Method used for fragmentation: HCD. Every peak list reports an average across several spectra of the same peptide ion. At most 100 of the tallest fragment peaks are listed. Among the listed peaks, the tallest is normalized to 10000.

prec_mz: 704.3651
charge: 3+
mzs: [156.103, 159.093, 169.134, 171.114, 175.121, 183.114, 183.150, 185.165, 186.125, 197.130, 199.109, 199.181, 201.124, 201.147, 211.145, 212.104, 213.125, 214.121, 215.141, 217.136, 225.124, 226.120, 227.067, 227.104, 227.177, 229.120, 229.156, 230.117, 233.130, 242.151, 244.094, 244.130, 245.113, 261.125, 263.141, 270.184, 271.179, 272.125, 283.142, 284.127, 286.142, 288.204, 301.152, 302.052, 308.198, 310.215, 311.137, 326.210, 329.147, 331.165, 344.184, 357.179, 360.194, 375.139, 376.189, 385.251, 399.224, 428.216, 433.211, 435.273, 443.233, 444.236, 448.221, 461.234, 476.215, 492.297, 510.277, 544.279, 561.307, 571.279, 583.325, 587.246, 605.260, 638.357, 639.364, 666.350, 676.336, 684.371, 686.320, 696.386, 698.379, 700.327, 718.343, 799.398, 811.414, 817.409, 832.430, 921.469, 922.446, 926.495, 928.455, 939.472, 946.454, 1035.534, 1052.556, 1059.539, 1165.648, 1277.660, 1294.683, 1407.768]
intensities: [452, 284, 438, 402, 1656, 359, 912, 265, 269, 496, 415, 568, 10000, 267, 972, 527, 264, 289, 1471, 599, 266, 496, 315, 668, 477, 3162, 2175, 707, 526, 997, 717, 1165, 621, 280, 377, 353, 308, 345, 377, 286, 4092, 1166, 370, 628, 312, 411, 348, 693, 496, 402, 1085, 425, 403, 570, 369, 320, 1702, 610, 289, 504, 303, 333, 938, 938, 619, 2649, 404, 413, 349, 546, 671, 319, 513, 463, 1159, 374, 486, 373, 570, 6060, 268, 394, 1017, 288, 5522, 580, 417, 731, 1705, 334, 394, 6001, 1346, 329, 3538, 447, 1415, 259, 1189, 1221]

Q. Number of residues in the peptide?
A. Length: 19 residues.

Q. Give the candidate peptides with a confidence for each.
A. DIFGDGVLEILQDGFGFLR, probability 99%

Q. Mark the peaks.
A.
175.121,y1
199.181,int IL-28
201.124,a2
227.177,int IL
229.120,b2
242.151,int LQ
244.094,int QD
270.184,int GVL
271.179,y2-17
272.125,int DGV
288.204,y2
329.147,int GDGV
357.179,int LQD
376.189,b3
399.224,int GVLE
433.211,b4
435.273,y3
461.234,y8-18^2+
492.297,y4
583.325,y10^2+
587.246,b6-18
605.260,b6
639.364,y5
686.320,b7-18
696.386,y6
799.398,b8-18
811.414,y7
817.409,b8
921.469,y8-18
922.446,y8-17
939.472,y8
946.454,b9
1035.534,y9-17
1052.556,y9
1059.539,b10
1165.648,y10
1277.660,y11-17
1294.683,y11
1407.768,y12

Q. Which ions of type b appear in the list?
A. b2, b3, b4, b6, b8, b9 and b10.

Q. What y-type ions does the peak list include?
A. y1, y2, y3, y4, y5, y6, y7, y8, y9, y10, y11 and y12.